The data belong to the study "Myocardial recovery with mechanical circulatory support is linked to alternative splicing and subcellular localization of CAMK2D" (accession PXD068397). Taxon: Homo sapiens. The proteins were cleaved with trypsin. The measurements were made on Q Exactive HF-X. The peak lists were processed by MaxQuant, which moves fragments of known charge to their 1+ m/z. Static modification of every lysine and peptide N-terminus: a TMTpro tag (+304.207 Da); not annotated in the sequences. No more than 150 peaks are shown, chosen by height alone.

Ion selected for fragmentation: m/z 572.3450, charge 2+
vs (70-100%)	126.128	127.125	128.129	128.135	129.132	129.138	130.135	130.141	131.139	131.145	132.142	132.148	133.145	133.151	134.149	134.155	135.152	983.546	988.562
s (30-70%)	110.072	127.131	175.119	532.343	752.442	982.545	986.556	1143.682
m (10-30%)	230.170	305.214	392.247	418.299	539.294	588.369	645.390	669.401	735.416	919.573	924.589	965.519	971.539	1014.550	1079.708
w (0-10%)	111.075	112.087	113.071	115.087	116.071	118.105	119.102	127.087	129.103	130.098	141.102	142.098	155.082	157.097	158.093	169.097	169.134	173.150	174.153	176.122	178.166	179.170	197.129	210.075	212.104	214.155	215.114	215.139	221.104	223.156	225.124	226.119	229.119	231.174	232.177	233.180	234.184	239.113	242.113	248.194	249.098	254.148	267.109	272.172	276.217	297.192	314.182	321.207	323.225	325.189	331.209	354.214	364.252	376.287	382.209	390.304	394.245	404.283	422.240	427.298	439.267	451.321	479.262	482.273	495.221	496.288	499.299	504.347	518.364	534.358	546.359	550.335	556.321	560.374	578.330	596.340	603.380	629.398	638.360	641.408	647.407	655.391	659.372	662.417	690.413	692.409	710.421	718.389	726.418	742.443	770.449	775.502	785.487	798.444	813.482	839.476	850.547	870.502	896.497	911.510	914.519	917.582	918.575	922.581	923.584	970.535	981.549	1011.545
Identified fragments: {"175.119": "y1 +R", "331.209": "y3 +GV", "499.299": "y5 +PA", "556.321": "y6 +G", "655.391": "y7 +V", "752.442": "y8 +P", "392.247": "b1 +S", "588.369": "b3 +PV", "645.390": "b4 +G", "742.443": "b5 +P", "813.482": "b6 +A", "870.502": "b7 +G", "158.093": "y1-NH3", "314.182": "y3-NH3", "482.273": "y5-NH3", "539.294": "y6-NH3", "638.360": "y7-NH3", "735.416": "y8-NH3", "364.252": "a1", "560.374": "a3", "785.487": "a6", "1143.682": "p", "226.119": "GPA internal", "254.148": "PVG internal", "325.189": "VGPA internal", "422.240": "PVGPA internal", "479.262": "PVGPAG internal", "112.087": "immonium R-NH3", "305.214": "cleaved tag", "126.128": "reporter", "127.125": "reporter", "127.131": "reporter", "128.129": "reporter", "128.135": "reporter", "129.132": "reporter", "129.138": "reporter", "130.135": "reporter", "130.141": "reporter", "131.139": "reporter", "131.145": "reporter", "132.142": "reporter", "132.148": "reporter", "133.145": "reporter", "133.151": "reporter", "134.149": "reporter", "134.155": "reporter", "135.152": "reporter", "176.122": "y1 M+1"}
Candidate sequences:
  SPVGPAGVR | 0.99
PTMs: only the fixed ones
Chemical formula: C44[13C]7H87N13[15N]2O14
Precursor error: +1.9 ppm
Bonds covered: 8 of 8
Source protein: Proline-rich basic protein 1 (PROB1, E7EW31)
Location: 789-797
Protein's organism: Homo sapiens
Precursor neutral mass: 1142.675 Da
Order not shown by the fragments: none